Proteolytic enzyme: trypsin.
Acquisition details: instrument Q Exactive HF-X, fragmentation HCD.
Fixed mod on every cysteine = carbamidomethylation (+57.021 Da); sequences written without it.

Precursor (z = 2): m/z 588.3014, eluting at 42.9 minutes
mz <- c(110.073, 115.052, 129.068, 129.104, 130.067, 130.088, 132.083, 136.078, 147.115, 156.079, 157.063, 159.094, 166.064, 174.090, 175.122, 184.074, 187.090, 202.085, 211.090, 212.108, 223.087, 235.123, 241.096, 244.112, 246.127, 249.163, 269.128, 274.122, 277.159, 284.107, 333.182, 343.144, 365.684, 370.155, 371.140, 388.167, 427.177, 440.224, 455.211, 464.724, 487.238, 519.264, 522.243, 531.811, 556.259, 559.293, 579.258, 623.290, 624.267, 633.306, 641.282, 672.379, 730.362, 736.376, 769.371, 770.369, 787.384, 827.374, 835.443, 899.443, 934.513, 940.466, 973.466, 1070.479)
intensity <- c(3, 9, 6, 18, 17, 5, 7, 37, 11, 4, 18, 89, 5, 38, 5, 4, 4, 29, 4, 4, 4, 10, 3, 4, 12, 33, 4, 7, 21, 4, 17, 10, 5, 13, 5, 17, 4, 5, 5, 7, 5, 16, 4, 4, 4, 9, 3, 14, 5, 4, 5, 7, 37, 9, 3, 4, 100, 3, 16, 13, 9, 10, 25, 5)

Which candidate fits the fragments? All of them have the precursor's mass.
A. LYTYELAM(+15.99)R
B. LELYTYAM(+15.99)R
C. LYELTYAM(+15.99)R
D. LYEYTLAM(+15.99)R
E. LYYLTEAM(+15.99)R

LYYLTEAM(+15.99)R, labeled E. b and y ions matched in the spectrum: 3 for A, 2 for B, 4 for C, 3 for D and 7 for E.

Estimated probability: 0.99
Ions assigned: 136.078 -> immonium Y; 249.163 -> a2; 277.159 -> b2; 835.443 -> y7-64; 623.290 -> y5; 899.443 -> y7; 736.376 -> y6; 559.293 -> y5-64; 672.379 -> y6-64; 440.224 -> b3; 175.122 -> y1; 522.243 -> y4